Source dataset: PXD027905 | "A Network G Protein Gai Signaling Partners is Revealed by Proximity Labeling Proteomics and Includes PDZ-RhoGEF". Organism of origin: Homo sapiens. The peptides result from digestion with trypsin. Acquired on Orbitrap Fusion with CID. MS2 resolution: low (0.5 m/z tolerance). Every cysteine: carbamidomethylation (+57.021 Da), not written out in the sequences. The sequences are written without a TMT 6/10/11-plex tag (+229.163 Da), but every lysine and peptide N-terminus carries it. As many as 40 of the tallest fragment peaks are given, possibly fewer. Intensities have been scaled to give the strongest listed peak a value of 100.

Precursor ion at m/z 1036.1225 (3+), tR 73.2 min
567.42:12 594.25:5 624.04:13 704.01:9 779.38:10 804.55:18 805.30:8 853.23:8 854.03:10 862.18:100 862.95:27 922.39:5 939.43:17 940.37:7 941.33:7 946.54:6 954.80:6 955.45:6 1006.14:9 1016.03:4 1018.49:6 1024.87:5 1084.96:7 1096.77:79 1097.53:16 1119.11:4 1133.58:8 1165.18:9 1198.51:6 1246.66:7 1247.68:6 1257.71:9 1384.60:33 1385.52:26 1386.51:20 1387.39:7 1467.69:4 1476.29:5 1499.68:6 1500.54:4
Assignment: KENSSEICSNN[Deamidated]GECVCGQCVCR (90%)
Molecular formula: C114[13C]8H202N36[15N]2O46S5
Calculated mass: 3105.3448 Da
Precursor error: +0.3 ppm
Backbone bonds with an ion: 9 of 21
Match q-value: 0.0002
Source protein: Integrin beta-1 (ITGB1, P05556)
Residues: 518-539
Order taken from the database: K1-E6, S9-N10, G12-E13, C14-V15, G17-Q18, C19-R22
Marked peaks:
* 567.42 = b6^2
* 594.25 = y4
* 624.04 = b7^2
* 704.01 = b8^2
* 779.38 = y6
* 804.55 = b10^2
* 853.23 = b11-H2O^2
* 862.18 = b11^2
* 939.43 = y7
* 940.37 = y7 M+1
* 955.45 = b13^2
* 1133.58 = b6
* 1198.51 = y9
* 1246.66 = b7
* 1247.68 = b7 M+1
* 1384.60 = y11
* 1385.52 = y11 M+1
* 1499.68 = y12
* 1500.54 = y12 M+1